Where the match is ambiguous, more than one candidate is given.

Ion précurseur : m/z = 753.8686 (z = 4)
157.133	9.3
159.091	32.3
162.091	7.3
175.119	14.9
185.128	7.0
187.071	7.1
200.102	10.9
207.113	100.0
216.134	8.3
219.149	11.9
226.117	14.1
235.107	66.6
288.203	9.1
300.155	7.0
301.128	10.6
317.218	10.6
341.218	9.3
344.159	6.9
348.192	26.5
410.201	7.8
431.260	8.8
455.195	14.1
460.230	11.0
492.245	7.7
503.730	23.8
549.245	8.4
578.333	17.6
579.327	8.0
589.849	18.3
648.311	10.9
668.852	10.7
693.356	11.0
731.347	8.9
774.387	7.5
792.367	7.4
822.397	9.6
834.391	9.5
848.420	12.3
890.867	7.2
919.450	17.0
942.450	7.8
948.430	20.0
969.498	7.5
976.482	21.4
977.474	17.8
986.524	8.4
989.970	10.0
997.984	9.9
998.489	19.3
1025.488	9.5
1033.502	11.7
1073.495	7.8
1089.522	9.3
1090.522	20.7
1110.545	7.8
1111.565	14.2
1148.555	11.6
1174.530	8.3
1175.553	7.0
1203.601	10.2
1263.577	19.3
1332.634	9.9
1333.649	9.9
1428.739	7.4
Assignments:
317.22: y3
431.26: y4
216.13: y4²⁺
578.33: y5
693.36: y6
822.40: y7
919.45: y8
460.23: y8²⁺
1090.52: y10
1203.60: y11
1332.63: y12
774.39: y14²⁺
997.98: y18²⁺
1033.50: y19²⁺
235.11: b2
348.19: b3
1073.50: y10-NH3
207.11: a2
157.13: internal LA-CO
185.13: internal LA
200.10: internal AQ
301.13: internal GGW
344.16: internal AGNT
492.25: internal FSKE
159.09: immonium W
998.49: y18²⁺+i
1333.65: y12+i
Possible identities:
* SFLAGNTGAQAGGWFSKEINGPEDFNGLK [99%]
PTMs: none
Explained intensity: 54%
Cleavages seen: 14 of 28
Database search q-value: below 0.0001
Source protein: Bacterial extracellular solute-binding protein, family 7 (SPO2573, Q5LQB9)
Taxon: Ruegeria pomeroyi
Observed mass: 3011.445 Da
Residues whose order the peaks leave open: S1-F2, A4-Q10, G12-F15, S16-K17, N20-G21, G27-K29

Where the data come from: Species listed for the study: Alteromonas macleodii and Ruegeria pomeroyi DSS-3. Sample conditions: strain: DSS-3; material: cells; medium: acetate. The proteins underwent trypsin digestion. The peptides were measured on Orbitrap Fusion.